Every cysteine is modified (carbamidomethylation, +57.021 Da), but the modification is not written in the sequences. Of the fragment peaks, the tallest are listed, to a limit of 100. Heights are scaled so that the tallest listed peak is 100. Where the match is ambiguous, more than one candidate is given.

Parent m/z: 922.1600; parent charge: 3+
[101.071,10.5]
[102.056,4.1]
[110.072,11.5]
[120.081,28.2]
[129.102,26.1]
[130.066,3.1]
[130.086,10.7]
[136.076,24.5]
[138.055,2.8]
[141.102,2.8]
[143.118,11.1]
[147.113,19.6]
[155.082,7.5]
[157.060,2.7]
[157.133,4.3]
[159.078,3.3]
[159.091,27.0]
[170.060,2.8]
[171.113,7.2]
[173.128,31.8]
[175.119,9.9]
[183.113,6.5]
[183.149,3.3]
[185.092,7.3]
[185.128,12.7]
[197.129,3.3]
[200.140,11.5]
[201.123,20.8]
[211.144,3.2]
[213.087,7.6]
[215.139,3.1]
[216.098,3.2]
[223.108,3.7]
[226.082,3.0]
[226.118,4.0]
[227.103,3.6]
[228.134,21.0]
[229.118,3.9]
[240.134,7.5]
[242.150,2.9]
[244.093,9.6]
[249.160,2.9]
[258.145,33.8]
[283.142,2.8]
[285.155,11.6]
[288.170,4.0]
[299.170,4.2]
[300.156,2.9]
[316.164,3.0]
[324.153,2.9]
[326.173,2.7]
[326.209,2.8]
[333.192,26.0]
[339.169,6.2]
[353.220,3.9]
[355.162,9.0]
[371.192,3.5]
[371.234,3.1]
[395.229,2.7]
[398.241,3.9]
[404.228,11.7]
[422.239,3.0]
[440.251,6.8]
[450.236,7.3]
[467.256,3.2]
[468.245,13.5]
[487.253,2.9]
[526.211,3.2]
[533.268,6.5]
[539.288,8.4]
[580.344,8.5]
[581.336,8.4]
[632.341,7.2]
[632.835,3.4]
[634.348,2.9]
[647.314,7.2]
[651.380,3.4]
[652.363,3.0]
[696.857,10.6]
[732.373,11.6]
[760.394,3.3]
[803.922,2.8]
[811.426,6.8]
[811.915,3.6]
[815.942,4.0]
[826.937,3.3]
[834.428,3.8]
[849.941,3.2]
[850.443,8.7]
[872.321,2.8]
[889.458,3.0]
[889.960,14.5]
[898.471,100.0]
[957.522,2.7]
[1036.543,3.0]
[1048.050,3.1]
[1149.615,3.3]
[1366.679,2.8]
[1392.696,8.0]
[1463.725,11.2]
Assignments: 147.113 is y(1) | 333.192 is y(2) | 404.228 is y(3) | 533.268 is y(4) | 647.314 is y(5) | 760.394 is y(6) | 849.941 is y(14)++ | 898.471 is y(15)++ | 1048.050 is y(18)++ | 201.123 is b(2) | 258.145 is b(3) | 129.102 is y(1)-H2O | 130.086 is y(1)-NH3 | 316.164 is y(2)-NH3 | 889.458 is y(15)-H2O++ | 889.960 is y(15)-NH3++ | 183.113 is b(2)-H2O | 240.134 is b(3)-H2O | 353.220 is b(4)-H2O | 467.256 is b(5)-H2O | 468.245 is b(5)-NH3 | 580.344 is b(6)-H2O | 651.380 is b(7)-H2O | 652.363 is b(7)-NH3 | 173.128 is a(2) | 143.118 is int LG-CO | 157.133 is int LA-CO | 171.113 is int LG | 185.092 is int DP-CO | 185.128 is int LA | 200.140 is int LN-CO | 213.087 is int DP | 216.098 is int NE-CO | 226.082 is int NE-H2O | 227.103 is int PE | 228.134 is int LN | 242.150 is int LQ | 244.093 is int NE | 285.155 is int GLN | 299.170 is int NLA | 300.156 is int LAD | 324.153 is int PPE | 371.192 is int ALAD | 398.241 is int LGLN | 526.211 is int PPESD | 101.071 is imm. Q | 102.056 is imm. E | 159.091 is imm. W | 850.443 is y(14)++ 13C
Rank 1: SLGLNLALADPPESDRLQILNEAWK picked at isotope +1
Confidence: 0.90
Modified residues: none
Monoisotopic mass: 2762.4603 Da
Protein match: VPS35 endosomal protein-sorting factor-like (VPS35L, Q7Z3J2)
Position in protein: 467-491
Organism: Homo sapiens
Measured neutral mass: 2763.458 Da (M+1 peak)
Order not fixed by the main ion series: S1-L2, L4-A7, L8-D10, P12-I19

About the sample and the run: The biological source of the sample is Homo sapiens. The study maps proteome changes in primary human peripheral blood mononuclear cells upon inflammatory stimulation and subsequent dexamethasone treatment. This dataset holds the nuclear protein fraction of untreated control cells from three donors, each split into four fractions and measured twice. Experimental condition: material: peripheral blood mononuclear cells; treatment: untreated control; extract: nuclear proteins; method: Q Exactive LC-MS/MS. Digest: trypsin. Fragmentation was carried out by HCD.